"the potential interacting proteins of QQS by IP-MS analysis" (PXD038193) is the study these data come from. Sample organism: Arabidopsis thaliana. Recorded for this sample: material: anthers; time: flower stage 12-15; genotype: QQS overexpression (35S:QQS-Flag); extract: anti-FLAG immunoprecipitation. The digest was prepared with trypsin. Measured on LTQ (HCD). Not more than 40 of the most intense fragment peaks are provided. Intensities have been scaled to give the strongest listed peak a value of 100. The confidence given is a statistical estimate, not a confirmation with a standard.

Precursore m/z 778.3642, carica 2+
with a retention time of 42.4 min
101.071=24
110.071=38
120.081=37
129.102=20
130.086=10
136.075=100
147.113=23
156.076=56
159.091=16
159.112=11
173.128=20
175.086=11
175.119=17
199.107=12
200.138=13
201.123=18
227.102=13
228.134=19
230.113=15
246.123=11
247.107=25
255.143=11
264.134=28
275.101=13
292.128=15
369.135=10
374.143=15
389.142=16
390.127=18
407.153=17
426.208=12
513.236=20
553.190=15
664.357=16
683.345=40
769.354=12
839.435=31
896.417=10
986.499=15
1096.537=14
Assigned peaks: 156.076 = y(1); 255.143 = y(2); 426.208 = y(4); 513.236 = y(5); 683.345 = y(7); 839.435 = y(9); 986.499 = y(10); 292.128 = b(2); 407.153 = b(3); 275.101 = b(2)-17; 389.142 = b(3)-18; 390.127 = b(3)-17; 553.190 = b(4)-17; 101.071 = a(1); 264.134 = a(2); 769.354 = p-18^2; 173.128 = int. LS-28; 201.123 = int. LS; 110.071 = imm. H; 120.081 = imm. F; 136.075 = imm. Y
ID: QYDYFGVGLSGNVH
Probability: 99%
Mods: none | Formula: C71H98N18O22 | Calculated mass: 1554.7103 Da | Share of listed intensity explained: 67% | Bond coverage: 9 of 13 | Cleavage: one end was not made by the enzyme | Order not fixed by the main ion series: Q1-Y2, G6-V7, G8-L9, G11-N12